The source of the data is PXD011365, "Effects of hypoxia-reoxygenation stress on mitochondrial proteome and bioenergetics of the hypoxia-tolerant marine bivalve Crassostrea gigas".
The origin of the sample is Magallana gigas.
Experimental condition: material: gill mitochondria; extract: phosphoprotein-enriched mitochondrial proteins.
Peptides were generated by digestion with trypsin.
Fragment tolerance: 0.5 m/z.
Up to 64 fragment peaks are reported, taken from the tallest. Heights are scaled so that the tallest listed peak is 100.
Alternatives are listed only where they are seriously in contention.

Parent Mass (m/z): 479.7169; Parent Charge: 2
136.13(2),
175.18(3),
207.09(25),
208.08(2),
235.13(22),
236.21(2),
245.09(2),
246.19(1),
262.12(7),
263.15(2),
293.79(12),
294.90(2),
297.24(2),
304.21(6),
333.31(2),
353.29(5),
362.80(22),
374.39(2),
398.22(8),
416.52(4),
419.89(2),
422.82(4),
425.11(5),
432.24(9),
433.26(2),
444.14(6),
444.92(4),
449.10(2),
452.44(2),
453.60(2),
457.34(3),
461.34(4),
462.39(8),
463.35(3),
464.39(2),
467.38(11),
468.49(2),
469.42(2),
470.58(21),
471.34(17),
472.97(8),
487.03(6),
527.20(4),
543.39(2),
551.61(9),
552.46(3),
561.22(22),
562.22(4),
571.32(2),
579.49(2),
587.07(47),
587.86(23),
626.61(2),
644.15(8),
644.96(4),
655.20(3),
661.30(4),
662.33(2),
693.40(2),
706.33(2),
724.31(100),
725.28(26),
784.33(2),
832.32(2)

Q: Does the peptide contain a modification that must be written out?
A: None to report.

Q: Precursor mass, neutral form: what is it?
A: (m/z − 1.00728) × 2 = 957.419 Da.

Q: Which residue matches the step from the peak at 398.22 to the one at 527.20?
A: Subtraction gives 128.98, which matches the residue mass of glutamate (E) (129.04).

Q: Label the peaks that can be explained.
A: 724.31 -> y5; 725.28 -> y5 isotope; 207.09 -> a2; 561.22 -> y4; 235.13 -> b2; 362.80 -> y5^2+; 470.58 -> precursor-H2O^2+; 432.24 -> y3; 398.22 -> b3; 304.21 -> y2; 562.22 -> y4 isotope; 527.20 -> b4; 655.20 -> b5; 175.18 -> y1; 784.33 -> b6; 136.13 -> imm(Y); 433.26 -> y3 isotope

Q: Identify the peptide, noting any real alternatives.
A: AYYEQER
How sure: very strong, 99%
Alternative assignments: none

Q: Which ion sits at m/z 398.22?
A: Identity of m/z 398.22: b3 - the first 3 residues (AYY), charge 1+.

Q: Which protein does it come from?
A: ABC-type glutathione-S-conjugate transporter (A0A8W8KS48), residues 1202 to 1208 (not unique: other genes encoding it, 1).

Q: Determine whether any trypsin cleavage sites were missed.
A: No missed cleavages.

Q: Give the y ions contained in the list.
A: y1, y2, y3, y4 and y5.